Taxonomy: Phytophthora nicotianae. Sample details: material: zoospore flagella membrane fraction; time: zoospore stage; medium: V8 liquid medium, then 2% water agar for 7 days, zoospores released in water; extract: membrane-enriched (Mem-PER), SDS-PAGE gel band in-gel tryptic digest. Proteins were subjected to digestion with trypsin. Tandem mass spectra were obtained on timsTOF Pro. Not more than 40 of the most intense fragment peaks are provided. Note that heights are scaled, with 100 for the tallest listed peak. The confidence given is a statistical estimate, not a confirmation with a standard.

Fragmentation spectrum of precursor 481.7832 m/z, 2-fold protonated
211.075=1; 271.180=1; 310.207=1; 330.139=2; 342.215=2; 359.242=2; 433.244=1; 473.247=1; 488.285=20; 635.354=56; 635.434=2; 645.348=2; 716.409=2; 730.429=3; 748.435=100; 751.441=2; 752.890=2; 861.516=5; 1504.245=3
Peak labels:
- 359.242: y3
- 488.285: y4
- 635.354: y5
- 748.435: y6
- 861.516: y7
- 271.180: y2-NH3
- 342.215: y3-NH3
- 730.429: y6-H2O
Candidates:
* TLLFEALR (confidence 0.90)
Mods: none; Calculated monoisotopic mass: 961.5597 Da; Residues whose order the peaks leave open: A6-R8